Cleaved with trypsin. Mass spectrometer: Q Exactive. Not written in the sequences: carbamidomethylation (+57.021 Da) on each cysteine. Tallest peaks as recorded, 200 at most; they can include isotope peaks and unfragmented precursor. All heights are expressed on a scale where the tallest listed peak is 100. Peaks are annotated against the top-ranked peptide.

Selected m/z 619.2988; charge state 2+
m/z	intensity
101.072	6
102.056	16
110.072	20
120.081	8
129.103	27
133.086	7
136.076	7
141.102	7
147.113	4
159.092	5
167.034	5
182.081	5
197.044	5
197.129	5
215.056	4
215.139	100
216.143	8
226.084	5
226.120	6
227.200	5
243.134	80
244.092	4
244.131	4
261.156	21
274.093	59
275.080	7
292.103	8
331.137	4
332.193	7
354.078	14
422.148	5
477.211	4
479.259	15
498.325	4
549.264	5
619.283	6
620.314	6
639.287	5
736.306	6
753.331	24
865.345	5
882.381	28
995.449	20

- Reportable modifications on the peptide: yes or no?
  The answer is no.

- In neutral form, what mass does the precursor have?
  1236.583 Da = 2 × (m/z − 1.00728).

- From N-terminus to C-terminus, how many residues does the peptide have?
  Peptide length = 10 residues.

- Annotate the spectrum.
  147.113  y1 +K
261.156  y2 +N
332.193  y3 +A
479.259  y4 +F
639.287  y5 +C
753.331  y6 +N
882.381  y7 +E
995.449  y8 +I
243.134  b2 +LE
129.103  y1-H2O
244.131  y2-NH3
736.306  y6-NH3
865.345  y7-NH3
215.139  a2
226.084  EN-H2O internal
244.092  EN internal
275.080  NC internal
422.148  NCF internal
102.056  imm E
120.081  imm F
216.143  a2 M+1

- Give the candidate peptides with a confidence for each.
  LEIENCFANK
Posterior probability: 0.99